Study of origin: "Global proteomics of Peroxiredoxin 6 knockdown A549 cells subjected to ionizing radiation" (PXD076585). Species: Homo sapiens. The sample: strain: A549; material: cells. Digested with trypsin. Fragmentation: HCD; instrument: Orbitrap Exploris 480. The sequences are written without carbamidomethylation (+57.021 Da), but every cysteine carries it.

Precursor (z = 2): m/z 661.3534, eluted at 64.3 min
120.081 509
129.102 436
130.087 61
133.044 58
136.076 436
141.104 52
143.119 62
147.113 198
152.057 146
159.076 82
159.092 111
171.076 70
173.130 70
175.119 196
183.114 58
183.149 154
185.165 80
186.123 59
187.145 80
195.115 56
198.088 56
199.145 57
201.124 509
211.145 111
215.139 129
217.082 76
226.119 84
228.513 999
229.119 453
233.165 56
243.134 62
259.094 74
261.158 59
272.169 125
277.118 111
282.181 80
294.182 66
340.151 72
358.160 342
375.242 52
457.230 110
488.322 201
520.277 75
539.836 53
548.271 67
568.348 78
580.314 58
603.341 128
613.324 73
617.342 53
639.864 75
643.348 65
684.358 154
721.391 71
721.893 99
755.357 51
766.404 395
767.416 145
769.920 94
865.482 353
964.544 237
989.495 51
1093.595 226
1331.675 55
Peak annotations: 175.119 y1 +R, 375.242 y3 +SI, 488.322 y4 +L, 603.341 y5 +D, 766.404 y6 +Y, 865.482 y7 +V, 964.544 y8 +V, 1093.595 y9 +E, 229.119 b2 +VE, 358.160 b3 +E, 457.230 b4 +V, 340.151 b3-H2O, 201.124 a2, 136.076 immonium Y
Peptide candidates:
#1 VEEVVYDLSIR, confident
Mods: none
Formula: C59H96N14O20
Theoretical neutral mass: 1320.6925 Da
Backbone bonds with an ion: 8 of 10
From protein: Translin (TSN, Q15631)
Position in protein: 205-215
Organism: Homo sapiens
Neutral mass: 1320.692 Da
Residues whose order the peaks leave open: V1-E2, S9-I10